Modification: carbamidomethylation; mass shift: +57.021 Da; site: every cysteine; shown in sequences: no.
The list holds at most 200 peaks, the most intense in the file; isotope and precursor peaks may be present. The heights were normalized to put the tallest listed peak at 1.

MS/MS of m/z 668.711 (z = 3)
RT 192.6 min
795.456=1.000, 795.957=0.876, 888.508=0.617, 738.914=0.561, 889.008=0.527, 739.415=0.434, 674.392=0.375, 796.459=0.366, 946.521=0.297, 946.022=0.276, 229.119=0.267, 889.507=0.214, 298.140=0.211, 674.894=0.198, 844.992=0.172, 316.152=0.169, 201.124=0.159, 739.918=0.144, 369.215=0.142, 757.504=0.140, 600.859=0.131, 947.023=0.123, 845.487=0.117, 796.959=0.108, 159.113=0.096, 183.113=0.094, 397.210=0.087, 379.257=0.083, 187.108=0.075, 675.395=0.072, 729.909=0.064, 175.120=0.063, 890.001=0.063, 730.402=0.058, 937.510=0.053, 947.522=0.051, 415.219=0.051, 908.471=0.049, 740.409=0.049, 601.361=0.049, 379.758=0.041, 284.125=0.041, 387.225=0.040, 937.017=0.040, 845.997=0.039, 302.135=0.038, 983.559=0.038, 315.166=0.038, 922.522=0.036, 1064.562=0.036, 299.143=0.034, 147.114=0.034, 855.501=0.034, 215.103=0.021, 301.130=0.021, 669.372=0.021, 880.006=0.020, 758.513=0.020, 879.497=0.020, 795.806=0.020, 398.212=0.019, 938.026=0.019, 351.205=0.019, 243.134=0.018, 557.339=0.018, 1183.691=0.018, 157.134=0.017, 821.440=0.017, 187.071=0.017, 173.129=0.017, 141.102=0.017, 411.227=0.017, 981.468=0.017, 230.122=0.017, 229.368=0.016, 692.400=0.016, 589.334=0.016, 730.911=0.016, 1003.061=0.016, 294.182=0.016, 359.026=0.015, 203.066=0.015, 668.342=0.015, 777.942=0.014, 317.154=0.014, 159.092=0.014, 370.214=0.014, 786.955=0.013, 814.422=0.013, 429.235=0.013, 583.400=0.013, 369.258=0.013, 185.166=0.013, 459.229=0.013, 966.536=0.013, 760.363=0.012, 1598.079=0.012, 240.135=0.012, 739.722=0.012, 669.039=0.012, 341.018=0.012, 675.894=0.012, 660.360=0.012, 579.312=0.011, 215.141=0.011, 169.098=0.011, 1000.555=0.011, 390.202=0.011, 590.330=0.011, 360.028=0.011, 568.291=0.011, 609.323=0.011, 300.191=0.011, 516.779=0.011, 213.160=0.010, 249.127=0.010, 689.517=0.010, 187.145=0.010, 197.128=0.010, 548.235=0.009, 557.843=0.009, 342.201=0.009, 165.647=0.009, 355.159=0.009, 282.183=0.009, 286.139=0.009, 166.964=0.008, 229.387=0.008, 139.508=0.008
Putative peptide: LDSVIEFSIQDSLLIRR
ID confidence: very strong, 99%
Close rivals: none in contention
Mods: none | Formula: C89H150N24O28 | Explained intensity: 87% | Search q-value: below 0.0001 | Organism: Mus musculus | Observed mass: 2003.111 Da | Stretches of unproven order: I9-D11, S12-R16
Fragment matches:
795.456  y13^2
795.957  y13^2+i
888.508  y15^2
738.914  y12^2
889.008  y15^2+i
739.415  y12^2+i
674.392  y11^2
796.459  y13^2+2i
946.521  y16^2+i
946.022  y16^2
229.119  b2
889.507  y15^2+2i
298.140  b3-18
674.894  y11^2+i
844.992  y14^2
316.152  b3
201.124  a2
739.918  y12^2+2i
757.504  y6
600.859  y10^2
947.023  y16^2+2i
845.487  y14^2+i
796.959  y13^2+3i
159.113  internal SV-28
397.210  b4-18
379.257  y6^2
187.108  internal SV
675.395  y11^2+2i
729.909  y12-18^2
175.120  y1
890.001  y15^2+3i
937.510  y16-17^2
947.522  y16^2+3i
415.219  b4
601.361  y10^2+i
379.758  y6^2+i
284.125  internal DSV-18
387.225  a4
937.017  y16-18^2
302.135  internal DSV
983.559  y8-17
299.143  b3-18+i
855.501  y7-17
880.006  y15-18^2+i
758.513  y6+i
879.497  y15-18^2
398.212  b4-18+i
243.134  internal IE
557.339  y9^2
1183.691  y10-17
230.122  b2+i
203.066  internal DS
317.154  b3+i
429.235  internal SVIE
185.166  internal VI-28
675.894  y11^2+3i
215.141  internal IE-28
169.098  internal SV-18
390.202  internal IEF
300.191  internal SVI
213.160  internal VI
557.843  y9^2+i
342.201  internal VIE
282.183  internal SVI-18

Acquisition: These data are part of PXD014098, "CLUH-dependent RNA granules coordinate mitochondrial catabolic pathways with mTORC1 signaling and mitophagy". The sample is from Mus musculus. The sample: material: primary hepatocytes; genotype: liver-specific Cluh knockout. The digest was prepared with trypsin. Spectra from Q Exactive, fragmentation method HCD.